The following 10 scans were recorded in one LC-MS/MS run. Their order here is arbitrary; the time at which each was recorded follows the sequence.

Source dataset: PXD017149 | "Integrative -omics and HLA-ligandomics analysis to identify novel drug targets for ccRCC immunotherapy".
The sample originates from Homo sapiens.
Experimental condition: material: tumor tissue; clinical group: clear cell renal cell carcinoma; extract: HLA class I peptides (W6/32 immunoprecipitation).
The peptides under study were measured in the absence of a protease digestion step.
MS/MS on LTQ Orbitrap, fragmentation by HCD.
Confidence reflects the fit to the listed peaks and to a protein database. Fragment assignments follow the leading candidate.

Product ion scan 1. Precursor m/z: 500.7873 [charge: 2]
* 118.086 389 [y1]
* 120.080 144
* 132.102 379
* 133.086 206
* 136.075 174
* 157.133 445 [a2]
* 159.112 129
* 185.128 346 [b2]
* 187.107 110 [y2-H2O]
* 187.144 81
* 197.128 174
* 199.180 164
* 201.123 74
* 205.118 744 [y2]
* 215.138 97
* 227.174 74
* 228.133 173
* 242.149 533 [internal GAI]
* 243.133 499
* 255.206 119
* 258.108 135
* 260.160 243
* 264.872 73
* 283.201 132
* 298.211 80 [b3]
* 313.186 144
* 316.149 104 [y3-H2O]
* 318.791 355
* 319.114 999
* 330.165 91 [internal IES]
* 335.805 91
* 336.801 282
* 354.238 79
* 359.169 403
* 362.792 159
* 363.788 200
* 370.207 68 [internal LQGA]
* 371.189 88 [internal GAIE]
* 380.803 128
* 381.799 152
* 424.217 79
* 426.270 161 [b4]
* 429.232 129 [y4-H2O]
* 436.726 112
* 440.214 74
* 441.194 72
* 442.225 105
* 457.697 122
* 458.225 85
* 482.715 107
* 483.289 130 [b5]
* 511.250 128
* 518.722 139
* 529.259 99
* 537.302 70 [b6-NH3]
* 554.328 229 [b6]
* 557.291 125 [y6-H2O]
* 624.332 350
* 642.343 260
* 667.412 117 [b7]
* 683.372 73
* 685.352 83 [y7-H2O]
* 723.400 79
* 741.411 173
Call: ALLQGAIESV
Confidence in the match: almost certain
Retention time: 66.1 min

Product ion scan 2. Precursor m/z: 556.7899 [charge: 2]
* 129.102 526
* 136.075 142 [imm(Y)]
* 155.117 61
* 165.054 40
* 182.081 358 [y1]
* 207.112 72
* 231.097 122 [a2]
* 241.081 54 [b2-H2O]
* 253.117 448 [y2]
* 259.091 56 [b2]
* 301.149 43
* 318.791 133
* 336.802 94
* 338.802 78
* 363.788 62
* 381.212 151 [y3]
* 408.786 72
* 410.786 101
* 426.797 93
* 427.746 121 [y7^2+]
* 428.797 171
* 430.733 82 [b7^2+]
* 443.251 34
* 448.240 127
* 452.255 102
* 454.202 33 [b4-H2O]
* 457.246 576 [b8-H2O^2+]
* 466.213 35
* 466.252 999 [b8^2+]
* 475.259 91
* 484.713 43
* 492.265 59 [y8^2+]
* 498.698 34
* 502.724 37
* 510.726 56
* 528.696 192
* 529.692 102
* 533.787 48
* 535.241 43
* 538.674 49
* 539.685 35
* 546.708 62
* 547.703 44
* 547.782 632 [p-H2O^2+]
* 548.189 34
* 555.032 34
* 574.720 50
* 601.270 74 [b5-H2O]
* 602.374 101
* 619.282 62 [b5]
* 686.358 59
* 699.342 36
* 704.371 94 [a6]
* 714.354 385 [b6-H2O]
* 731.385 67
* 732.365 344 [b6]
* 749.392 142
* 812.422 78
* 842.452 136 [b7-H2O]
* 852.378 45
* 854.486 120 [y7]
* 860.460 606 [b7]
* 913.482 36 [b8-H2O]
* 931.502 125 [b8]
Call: EEGRFLKAY
Confidence in the match: almost certain
Retention time: 33.3 min

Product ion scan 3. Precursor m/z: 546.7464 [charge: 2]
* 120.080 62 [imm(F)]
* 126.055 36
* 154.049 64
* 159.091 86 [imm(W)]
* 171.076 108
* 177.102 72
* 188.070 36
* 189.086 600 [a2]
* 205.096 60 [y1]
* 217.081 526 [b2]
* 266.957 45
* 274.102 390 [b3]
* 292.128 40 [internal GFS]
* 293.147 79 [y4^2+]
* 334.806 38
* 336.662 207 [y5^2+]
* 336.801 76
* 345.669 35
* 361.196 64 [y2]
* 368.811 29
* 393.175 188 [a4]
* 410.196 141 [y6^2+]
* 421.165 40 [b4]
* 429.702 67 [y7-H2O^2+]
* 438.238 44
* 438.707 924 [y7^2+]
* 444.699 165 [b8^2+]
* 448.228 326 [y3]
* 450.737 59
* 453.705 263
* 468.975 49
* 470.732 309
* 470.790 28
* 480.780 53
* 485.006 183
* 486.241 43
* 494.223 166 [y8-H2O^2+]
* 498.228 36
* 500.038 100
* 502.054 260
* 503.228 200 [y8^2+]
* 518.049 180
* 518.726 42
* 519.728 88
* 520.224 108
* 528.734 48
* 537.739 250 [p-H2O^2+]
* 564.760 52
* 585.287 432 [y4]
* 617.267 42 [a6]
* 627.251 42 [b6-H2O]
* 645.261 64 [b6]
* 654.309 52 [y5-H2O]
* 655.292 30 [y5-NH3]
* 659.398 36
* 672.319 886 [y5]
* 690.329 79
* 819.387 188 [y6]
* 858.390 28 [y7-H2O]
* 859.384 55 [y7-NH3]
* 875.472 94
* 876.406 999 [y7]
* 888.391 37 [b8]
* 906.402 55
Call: SEGFSHSRW
Confidence in the match: almost certain
Retention time: 26.2 min

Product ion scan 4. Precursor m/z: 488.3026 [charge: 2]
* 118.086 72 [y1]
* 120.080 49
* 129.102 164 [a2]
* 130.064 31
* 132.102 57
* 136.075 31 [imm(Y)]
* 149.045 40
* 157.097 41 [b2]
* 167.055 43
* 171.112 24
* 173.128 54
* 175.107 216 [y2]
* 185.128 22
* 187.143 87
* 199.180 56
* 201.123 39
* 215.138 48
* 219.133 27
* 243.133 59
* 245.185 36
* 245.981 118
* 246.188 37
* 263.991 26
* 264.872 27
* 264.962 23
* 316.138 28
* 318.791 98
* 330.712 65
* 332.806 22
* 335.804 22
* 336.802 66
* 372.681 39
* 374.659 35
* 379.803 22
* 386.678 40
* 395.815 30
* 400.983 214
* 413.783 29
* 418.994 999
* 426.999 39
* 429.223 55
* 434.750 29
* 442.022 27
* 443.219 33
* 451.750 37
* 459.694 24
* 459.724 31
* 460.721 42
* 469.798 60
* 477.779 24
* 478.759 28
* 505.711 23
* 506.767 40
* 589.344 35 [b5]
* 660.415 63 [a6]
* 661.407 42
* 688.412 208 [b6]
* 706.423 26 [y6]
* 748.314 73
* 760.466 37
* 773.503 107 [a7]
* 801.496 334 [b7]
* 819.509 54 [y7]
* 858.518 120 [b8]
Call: GVIRYVIGV
Confidence in the match: almost certain
Retention time: 59.1 min

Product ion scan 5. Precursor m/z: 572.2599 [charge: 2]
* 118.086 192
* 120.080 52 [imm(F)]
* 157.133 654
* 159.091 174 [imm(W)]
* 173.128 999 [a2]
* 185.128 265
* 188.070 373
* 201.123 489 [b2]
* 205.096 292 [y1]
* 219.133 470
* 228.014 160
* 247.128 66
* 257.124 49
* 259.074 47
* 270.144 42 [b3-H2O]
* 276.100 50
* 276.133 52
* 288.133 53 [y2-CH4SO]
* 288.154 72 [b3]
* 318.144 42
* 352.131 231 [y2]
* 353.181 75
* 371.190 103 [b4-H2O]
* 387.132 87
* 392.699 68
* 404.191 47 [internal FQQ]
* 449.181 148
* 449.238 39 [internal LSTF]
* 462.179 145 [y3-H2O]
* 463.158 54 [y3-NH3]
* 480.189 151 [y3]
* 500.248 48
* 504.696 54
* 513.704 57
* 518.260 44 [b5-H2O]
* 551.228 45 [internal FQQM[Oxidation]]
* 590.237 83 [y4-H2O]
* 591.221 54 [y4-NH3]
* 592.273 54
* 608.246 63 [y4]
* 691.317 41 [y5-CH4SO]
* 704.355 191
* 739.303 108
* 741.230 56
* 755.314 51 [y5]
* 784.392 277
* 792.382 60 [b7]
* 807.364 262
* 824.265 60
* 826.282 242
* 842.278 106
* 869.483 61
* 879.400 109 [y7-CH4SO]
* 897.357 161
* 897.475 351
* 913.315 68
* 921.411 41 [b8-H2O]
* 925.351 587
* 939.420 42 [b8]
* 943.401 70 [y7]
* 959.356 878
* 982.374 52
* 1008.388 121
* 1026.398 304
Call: SLSTFQQM[Oxidation]W
Confidence in the match: almost certain
Retention time: 62.8 min

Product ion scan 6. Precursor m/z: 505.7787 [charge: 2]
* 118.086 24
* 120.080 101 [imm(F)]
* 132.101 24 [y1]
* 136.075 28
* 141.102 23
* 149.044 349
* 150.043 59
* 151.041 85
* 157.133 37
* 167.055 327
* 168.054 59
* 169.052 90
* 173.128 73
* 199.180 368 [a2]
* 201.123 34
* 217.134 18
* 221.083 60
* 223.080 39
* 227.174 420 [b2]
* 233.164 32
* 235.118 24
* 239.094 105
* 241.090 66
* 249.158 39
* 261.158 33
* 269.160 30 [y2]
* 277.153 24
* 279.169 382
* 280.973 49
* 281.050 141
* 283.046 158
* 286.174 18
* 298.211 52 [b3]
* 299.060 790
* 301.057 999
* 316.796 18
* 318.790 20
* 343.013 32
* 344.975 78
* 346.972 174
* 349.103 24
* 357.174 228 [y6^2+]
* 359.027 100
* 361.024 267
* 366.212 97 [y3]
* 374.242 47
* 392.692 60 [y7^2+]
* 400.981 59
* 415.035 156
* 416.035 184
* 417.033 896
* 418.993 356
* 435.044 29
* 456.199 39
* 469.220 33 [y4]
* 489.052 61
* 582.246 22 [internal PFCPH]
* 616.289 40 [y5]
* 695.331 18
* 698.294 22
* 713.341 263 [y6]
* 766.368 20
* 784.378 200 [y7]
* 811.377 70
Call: LLAPFCPHL
Confidence in the match: almost certain
Retention time: 71.6 min

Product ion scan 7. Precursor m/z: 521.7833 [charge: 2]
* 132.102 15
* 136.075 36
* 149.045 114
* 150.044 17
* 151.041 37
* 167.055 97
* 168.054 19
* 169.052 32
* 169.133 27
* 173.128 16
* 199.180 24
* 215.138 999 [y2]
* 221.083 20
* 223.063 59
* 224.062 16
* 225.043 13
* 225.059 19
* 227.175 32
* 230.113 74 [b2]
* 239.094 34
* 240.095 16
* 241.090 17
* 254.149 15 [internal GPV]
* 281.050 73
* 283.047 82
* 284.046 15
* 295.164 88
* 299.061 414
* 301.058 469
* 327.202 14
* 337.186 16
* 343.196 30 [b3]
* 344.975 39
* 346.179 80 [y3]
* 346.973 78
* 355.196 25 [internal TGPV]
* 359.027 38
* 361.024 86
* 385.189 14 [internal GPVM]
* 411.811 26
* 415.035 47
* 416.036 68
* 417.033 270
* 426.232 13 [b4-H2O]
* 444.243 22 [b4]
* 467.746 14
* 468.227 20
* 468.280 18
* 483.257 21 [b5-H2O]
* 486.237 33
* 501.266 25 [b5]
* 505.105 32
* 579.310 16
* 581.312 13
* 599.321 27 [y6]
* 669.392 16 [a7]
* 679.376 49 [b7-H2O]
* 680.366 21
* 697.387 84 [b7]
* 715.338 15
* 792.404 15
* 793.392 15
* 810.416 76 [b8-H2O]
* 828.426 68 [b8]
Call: TQLTGPVMPV
Confidence in the match: almost certain
Retention time: 63.3 min

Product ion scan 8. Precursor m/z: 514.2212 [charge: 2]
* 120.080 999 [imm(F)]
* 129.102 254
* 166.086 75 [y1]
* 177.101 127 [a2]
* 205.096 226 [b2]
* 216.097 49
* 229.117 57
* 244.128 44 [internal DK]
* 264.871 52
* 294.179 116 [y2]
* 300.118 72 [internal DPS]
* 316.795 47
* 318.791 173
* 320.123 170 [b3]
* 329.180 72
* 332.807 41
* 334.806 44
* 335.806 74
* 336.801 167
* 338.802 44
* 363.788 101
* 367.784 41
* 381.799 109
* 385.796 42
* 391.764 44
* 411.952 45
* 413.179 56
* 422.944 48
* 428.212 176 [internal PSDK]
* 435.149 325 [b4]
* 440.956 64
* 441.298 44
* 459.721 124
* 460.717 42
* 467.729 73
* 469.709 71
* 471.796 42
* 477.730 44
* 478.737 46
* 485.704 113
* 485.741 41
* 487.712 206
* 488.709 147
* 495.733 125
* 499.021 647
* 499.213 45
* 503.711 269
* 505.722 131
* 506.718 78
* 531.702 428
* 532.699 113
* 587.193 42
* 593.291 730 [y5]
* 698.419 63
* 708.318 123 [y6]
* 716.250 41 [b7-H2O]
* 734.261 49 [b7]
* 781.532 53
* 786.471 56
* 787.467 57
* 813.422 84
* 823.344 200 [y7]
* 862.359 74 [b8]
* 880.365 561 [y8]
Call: FGDDPSDKF
Confidence in the match: almost certain
Retention time: 38.0 min

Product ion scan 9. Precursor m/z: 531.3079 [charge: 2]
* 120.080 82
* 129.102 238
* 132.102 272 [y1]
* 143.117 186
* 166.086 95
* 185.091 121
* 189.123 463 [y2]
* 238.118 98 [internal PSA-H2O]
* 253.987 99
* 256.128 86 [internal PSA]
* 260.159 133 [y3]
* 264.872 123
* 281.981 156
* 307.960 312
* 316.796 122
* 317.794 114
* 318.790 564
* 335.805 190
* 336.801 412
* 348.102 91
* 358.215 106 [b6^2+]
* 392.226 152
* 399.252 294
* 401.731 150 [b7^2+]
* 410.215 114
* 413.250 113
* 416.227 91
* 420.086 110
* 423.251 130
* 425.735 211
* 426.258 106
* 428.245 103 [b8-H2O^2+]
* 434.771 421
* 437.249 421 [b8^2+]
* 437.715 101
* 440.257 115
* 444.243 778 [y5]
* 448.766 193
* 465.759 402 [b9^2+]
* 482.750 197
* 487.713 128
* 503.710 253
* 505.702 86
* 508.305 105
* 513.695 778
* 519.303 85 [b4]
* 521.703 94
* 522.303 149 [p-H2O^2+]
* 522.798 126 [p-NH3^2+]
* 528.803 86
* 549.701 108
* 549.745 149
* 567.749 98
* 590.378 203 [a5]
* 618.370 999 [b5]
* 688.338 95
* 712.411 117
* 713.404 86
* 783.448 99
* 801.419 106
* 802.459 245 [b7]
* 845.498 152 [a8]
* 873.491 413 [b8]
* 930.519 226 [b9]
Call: KRYAVPSAGL
Confidence in the match: almost certain
Retention time: 33.2 min

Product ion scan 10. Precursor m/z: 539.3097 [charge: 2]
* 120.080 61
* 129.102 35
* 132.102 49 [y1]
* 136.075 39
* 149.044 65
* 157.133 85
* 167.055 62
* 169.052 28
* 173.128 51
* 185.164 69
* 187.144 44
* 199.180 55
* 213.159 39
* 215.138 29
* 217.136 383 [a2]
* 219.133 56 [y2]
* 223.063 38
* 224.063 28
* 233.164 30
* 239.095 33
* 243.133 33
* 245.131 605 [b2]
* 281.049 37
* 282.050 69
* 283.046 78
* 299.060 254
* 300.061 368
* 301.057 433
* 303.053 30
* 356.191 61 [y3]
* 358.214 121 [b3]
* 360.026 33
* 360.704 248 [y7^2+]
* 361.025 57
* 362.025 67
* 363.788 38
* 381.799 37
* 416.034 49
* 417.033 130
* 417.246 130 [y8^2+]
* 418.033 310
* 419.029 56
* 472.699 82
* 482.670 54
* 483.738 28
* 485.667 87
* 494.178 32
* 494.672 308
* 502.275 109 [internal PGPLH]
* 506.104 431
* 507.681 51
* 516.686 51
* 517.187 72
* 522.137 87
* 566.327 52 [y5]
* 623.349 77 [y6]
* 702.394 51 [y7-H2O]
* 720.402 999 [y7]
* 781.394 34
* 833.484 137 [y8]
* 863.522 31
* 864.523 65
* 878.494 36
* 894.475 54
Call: MLLPGPLHSL
Confidence in the match: almost certain
Retention time: 69.2 min